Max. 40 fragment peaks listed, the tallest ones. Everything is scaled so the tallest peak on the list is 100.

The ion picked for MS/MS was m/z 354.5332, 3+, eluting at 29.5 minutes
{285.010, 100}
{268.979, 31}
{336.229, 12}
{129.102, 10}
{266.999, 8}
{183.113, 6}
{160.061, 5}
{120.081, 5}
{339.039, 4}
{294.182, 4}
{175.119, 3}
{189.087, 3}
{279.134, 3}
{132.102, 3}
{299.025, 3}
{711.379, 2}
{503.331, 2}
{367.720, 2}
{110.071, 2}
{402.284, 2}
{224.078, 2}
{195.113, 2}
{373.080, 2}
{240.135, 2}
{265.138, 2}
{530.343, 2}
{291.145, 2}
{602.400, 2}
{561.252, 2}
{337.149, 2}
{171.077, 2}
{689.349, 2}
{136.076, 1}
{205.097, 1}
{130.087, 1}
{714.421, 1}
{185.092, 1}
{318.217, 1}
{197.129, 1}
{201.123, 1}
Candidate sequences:
1. SEKDTKQIL, probability 0.90
Chemical formula: C45H80N12O17 | Monoisotopic mass: 1060.5764 Da | Error: +1.3 ppm | Bond coverage: 3 of 8 | Protein: RuvB-like 2 (RUVBL2, Q9Y230) | Protein positions: 363-371 | Taxon: Homo sapiens | Neutral mass: 1060.578 Da | Order taken from the database: S1-T5, Q7-I8
Fragment annotation:
- a2+, 189.087
- y1+, 132.102
- b5+, 561.252
- b6+, 689.349

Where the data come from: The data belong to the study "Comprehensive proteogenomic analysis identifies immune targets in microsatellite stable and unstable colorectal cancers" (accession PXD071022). The material is from Homo sapiens. Experimental condition: material: primary tumor tissue (colon); clinical group: colorectal adenocarcinoma; extract: HLA class I peptides (W6/32 immunoprecipitation). These are peptides measured without any protease digest. These spectra were measured on Orbitrap Ascend.